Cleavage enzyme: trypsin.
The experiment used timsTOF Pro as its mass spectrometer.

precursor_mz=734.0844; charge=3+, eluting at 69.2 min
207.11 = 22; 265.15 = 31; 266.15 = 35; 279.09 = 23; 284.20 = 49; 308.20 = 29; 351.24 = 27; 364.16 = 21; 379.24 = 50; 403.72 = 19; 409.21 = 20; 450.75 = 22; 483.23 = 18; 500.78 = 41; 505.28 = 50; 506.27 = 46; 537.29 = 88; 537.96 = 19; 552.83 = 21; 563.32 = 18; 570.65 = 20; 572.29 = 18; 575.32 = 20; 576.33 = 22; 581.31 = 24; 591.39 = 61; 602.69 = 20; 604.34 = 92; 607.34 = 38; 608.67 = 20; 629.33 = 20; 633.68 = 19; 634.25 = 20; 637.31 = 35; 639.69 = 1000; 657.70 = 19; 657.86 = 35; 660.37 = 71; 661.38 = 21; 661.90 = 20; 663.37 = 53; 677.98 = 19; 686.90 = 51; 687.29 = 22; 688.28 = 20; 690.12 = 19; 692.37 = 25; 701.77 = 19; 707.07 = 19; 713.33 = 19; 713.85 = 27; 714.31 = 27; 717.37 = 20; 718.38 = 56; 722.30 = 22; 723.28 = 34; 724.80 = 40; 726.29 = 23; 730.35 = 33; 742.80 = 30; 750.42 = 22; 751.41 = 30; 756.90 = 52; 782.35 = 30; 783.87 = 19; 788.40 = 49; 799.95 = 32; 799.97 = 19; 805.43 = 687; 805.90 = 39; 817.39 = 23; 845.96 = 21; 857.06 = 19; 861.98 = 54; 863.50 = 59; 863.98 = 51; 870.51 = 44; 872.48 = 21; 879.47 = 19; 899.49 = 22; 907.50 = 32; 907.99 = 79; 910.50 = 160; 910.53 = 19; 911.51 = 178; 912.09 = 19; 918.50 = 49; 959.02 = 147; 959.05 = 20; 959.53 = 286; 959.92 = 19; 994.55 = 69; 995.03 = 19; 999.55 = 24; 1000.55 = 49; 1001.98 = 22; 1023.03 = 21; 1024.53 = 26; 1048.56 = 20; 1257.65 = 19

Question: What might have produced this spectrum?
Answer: VIAPPLPPTGPLEISNVSKDR
Confidence in the match: 99%

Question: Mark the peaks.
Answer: 284.20 is b3, 308.20 is int PPL, 450.75 is y8-H2O^2+, 505.28 is y4, 563.32 is int PLPPTG, 572.29 is y10-NH3^2+, 591.39 is b6, 604.34 is y5, 639.69 is y18^3+, 657.86 is y12^2+, 663.37 is y19^3+, 718.38 is y6, 756.90 is y14^2+, 788.40 is y7-NH3, 805.43 is y7, 861.98 is y16^2+, 910.50 is y17^2+, 918.50 is y8, 959.02 is y18^2+, 959.53 is y18^2+ M+1, 994.55 is y19^2+